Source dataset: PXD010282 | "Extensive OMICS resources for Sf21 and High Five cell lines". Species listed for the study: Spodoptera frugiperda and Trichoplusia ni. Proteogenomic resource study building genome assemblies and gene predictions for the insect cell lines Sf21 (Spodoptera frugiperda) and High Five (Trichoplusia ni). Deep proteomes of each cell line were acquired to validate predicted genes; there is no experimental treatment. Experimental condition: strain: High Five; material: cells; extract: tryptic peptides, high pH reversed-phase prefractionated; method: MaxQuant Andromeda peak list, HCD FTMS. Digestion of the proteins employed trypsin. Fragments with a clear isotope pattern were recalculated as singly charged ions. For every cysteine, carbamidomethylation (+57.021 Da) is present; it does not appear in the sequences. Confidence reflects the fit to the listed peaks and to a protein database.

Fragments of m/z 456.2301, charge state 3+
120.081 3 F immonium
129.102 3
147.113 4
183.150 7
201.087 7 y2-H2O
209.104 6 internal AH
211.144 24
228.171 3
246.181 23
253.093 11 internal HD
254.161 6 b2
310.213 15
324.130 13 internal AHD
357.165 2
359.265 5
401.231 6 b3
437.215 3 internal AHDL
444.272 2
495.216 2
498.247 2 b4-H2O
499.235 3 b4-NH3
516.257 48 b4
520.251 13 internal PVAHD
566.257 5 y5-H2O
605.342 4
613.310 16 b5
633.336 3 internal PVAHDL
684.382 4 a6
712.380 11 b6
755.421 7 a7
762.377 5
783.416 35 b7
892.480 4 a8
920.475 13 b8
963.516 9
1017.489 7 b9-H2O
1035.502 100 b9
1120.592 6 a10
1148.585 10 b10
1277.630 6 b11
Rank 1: RPFDPVAHDLEA
Certainty: confident
Other contenders: none
Elemental formula: C61H91N17O19; Error: +0.6 ppm; Bonds covered: 10 of 11; Cleavage: one end was not made by the enzyme; Order taken from the database: R1-P2